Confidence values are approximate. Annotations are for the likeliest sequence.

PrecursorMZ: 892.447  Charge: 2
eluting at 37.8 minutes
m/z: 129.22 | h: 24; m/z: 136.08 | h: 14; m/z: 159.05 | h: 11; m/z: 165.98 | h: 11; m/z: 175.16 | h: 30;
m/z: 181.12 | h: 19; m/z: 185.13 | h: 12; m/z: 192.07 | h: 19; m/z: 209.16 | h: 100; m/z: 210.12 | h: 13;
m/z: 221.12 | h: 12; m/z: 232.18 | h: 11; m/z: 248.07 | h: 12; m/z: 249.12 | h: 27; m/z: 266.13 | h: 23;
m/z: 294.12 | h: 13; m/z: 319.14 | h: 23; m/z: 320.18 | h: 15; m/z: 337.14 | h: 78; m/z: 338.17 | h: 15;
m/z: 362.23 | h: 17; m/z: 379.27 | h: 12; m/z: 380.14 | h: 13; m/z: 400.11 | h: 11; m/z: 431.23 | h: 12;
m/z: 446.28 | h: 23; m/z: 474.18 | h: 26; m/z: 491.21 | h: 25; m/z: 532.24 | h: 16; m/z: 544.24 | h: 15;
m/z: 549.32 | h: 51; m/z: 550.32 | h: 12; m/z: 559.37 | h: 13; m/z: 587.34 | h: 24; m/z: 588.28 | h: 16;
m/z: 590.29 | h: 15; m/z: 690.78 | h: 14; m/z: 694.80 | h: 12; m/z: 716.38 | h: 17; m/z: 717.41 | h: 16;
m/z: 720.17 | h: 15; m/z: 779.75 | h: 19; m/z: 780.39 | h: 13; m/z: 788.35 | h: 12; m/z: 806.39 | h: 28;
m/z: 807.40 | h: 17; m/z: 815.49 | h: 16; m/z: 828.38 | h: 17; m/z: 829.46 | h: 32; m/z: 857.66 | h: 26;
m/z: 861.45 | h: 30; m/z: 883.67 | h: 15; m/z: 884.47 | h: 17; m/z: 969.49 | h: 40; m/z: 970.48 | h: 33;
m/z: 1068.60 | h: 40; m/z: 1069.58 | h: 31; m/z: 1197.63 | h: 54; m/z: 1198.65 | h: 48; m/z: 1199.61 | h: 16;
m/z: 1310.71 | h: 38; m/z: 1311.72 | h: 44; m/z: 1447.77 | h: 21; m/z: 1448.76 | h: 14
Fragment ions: 175.16: y1, 338.17: y2, 549.32: y4, 806.39: y7, 969.49: y8, 1068.60: y9, 1197.63: y10, 1310.71: y11, 1447.77: y12, 209.16: b2, 337.14: b3, 474.18: b4, 587.34: b5, 716.38: b6, 815.49: b7, 532.24: y4-NH3, 319.14: b3-H2O, 181.12: a2, 446.28: a4, 559.37: a5, 788.35: y13++ or y7-H2O, 883.67: precursor-H2O++, 136.08: imm Y, 550.32: y4 M+1, 807.40: y7 M+1, 1069.58: y9 M+1, 1198.65: y10 M+1, 1448.76: y12 M+1
Leading candidate: AHQHLEVYSGLPNYR [firm]
PTMs: none; Formula: C80H118N24O23; Cleavages seen: 10 of 14; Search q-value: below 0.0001; Protein match: Luciferase-like domain-containing protein (MSMEI_0725, I7F6J0); Residues: 212-226

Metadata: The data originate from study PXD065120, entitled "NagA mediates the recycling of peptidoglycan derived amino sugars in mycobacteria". The sample originates from Mycolicibacterium smegmatis. Recorded for this sample: material: whole cells; medium: Middlebrook 7H9; time: mid-exponential phase (OD600 0.8); genotype: nagA deletion mutant. Protein cleavage by trypsin. Instrument for these spectra: Orbitrap Fusion. Fragment m/z values are accurate only to about 0.5.